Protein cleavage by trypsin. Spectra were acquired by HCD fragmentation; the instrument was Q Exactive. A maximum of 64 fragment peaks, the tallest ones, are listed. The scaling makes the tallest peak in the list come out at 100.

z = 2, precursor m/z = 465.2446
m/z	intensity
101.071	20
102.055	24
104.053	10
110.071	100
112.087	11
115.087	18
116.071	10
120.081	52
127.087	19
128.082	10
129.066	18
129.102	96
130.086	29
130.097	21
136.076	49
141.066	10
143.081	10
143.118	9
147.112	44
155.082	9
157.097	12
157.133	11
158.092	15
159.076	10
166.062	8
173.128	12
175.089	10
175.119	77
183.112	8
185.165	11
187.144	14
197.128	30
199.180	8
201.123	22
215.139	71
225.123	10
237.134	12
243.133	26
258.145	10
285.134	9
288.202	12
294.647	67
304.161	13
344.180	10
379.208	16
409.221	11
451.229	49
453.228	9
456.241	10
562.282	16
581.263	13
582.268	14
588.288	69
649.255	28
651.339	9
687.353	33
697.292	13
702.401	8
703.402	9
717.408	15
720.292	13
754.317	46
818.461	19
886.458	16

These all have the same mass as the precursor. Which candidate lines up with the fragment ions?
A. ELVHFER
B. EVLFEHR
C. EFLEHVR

A, peptide ELVHFER.

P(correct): 98%
Peak assignments: 175.12 -> y1 | 304.16 -> y2 | 451.23 -> y3 | 588.29 -> y4 | 294.65 -> y4++ | 687.35 -> y5 | 344.18 -> y5++ | 243.13 -> b2 | 158.09 -> y1-NH3 | 225.12 -> b2-H2O | 102.06 -> a1 | 215.14 -> a2 | 456.24 -> p-H2O++ | 237.13 -> internal VH | 285.13 -> internal HF | 110.07 -> H immonium | 112.09 -> R-NH3 immonium | 120.08 -> F immonium